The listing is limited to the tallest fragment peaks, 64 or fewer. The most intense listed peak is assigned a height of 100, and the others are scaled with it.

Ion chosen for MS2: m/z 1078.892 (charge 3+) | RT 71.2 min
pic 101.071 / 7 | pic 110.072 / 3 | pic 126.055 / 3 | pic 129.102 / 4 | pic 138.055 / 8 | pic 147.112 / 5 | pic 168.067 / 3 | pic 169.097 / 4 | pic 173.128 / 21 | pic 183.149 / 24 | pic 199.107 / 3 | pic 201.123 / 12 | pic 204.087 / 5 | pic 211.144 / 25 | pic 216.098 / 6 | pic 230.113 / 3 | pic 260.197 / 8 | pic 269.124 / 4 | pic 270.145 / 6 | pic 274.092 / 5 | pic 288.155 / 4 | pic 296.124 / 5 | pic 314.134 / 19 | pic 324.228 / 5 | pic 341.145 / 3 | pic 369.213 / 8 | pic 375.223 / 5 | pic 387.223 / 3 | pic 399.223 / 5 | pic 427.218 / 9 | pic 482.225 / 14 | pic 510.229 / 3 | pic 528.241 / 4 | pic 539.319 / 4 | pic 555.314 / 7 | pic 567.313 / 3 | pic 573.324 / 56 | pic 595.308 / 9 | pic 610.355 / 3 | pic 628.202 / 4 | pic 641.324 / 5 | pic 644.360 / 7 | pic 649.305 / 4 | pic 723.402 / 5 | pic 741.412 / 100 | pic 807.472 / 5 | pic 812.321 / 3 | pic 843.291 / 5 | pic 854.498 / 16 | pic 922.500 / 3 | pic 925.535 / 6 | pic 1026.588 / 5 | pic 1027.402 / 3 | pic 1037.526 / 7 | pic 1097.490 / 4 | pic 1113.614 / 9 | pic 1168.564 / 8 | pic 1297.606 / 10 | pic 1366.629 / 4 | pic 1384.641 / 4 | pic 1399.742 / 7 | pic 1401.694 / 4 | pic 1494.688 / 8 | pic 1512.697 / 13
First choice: TVSVVALHDDMESQPLIGTQSTAIPAPTDLK
Match confidence: 0.99
Next best: none close
Elemental formula: C140H232N36O49S | Calculated monoisotopic mass: 3233.6490 Da | Intensity explained: 87% | Precursor neutral mass: 3233.654 Da | Order not fixed by the main ion series: T1-V2, V5-H8, P15-I17, G18-Q20, P27-T28
Identified fragments: {"y7": 741.412, "y5": 573.324, "internal PL": 211.144, "internal PL-CO": 183.149, "a2": 173.128, "internal PTD": 314.134, "y8": 854.498, "internal PAPTD": 482.225, "b14": 1512.697, "b2": 201.123, "b12": 1297.606, "internal PAPTDL": 595.308, "y11": 1113.614, "internal PTDL": 427.218, "y2": 260.197, "b14-H2O": 1494.688, "b4-H2O": 369.213, "b11": 1168.564, "b10": 1037.526, "imm Q": 101.071, "y5-H2O": 555.314, "y14": 1399.742, "y6": 644.360, "y9": 925.535, "internal SQ": 216.098, "b3-H2O": 270.145, "y7-H2O": 723.402, "internal PTD-H2O": 296.124, "internal PLI": 324.228, "y10": 1026.588, "y3": 375.223, "y1": 147.112, "b8": 807.472, "b13-H2O": 1366.629, "y1-H2O": 129.102, "b13": 1384.641, "b3": 288.155, "internal PA": 169.097, "b6-H2O": 539.319, "b12²⁺": 649.305, "internal TQ": 230.113, "internal PLIGTQ": 610.355, "internal PT": 199.107, "b9": 922.500, "imm H": 110.072, "b4": 387.223}

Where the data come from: Species sampled: Homo sapiens. Acquired with HCD fragmentation.